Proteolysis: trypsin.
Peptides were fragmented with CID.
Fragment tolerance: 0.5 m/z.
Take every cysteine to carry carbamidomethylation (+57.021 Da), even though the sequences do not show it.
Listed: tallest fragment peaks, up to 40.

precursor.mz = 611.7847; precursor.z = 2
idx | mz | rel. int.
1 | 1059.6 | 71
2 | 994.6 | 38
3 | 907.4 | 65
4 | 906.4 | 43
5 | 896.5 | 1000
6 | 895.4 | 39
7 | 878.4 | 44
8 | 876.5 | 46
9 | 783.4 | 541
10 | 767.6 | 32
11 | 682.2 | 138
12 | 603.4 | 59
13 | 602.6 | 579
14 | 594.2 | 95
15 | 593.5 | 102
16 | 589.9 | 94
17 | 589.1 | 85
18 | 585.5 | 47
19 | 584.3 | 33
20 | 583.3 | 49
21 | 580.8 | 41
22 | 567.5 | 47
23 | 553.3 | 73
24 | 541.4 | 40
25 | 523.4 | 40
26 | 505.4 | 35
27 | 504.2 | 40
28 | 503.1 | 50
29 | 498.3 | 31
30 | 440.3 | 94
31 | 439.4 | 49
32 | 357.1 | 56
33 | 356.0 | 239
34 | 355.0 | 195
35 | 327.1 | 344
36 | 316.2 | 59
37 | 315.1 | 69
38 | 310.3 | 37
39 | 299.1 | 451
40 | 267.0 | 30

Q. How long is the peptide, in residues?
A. Length: 9 residues.

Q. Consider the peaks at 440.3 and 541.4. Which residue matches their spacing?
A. Delta = 101.1; match: threonine (T) (residue mass 101.0).

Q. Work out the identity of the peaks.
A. y2 310.3; y3 439.4; y4 553.3; y5 682.2; y6 783.4; y7 896.5; b2 327.1; b3 440.3; b4 541.4; y7-H2O 878.4; b4-H2O 523.4; b7-H2O 895.4; a2 299.1; p-H2O++ 602.6

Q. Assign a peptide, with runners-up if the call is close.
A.
1. YYLTENEYK: high, 99%

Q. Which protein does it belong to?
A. Anthranilate/para-aminobenzoate synthase component I (pabB, A0A0H3K7H3), residues 9 to 17.

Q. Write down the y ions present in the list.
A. y2, y3, y4, y5, y6 and y7.

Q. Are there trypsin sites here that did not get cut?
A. The peptide contains none.

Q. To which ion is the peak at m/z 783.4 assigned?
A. The ion y6 accounts for m/z 783.4: the last 6 residues (TENEYK), charge 1+.